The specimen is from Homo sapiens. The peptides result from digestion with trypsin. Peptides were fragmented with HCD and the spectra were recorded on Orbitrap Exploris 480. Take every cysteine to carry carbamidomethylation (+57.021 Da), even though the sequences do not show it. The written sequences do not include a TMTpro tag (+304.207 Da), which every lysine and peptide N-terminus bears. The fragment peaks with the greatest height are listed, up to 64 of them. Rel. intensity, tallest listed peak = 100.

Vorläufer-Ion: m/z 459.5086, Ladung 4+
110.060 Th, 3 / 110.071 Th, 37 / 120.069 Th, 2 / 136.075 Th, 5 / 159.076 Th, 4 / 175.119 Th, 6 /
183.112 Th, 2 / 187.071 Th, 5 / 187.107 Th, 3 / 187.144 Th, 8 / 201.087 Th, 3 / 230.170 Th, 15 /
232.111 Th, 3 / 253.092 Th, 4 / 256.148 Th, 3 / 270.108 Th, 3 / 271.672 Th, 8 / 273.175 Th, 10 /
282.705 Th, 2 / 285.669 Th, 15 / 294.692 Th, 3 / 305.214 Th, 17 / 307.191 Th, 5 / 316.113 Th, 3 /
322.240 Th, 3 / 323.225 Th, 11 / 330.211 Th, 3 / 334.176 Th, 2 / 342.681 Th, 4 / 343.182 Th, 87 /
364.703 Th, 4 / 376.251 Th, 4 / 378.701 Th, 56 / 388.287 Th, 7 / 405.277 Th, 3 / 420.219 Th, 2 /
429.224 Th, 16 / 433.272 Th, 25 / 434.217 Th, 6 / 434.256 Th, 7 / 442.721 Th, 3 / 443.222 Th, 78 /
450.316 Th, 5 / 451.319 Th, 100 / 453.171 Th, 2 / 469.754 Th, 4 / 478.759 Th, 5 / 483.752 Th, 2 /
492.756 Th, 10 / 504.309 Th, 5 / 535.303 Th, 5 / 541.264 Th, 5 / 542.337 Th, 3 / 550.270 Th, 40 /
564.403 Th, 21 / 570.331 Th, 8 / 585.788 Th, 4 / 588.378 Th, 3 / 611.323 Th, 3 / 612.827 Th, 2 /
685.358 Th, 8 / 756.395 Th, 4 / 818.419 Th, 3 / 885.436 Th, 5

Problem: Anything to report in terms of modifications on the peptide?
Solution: No.

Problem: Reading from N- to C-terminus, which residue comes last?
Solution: Lysine [K].

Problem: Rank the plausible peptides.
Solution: QHDAEVDATLK
Confidence: very high, 99%

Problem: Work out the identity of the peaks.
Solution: 110.07 imm H, 159.08 int(DA-28), 187.07 int(DA), 201.09 int(AE), 253.09 int(HD), 282.71 y2^2+, 285.67 b2^2+, 305.21 whole tag, 316.11 int(DAE), 334.18 b3-18^2+, 343.18 b3^2+, 378.70 b4^2+, 405.28 a1, 433.27 b1, 434.22 b5-18^2+, 443.22 b5^2+, 451.32 y1, 453.17 int(HDAE), 483.75 b6-18^2+, 492.76 b6^2+, 541.26 b7-18^2+, 542.34 a2, 550.27 b7^2+, 564.40 y2, 570.33 b2, 585.79 b8^2+, 685.36 b3, 756.40 b4, 885.44 b5

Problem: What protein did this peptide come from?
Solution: Collagen alpha-1(II) chain (COL2A1, P02458), residues 1250 to 1260.

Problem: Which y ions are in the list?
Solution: y1 and y2.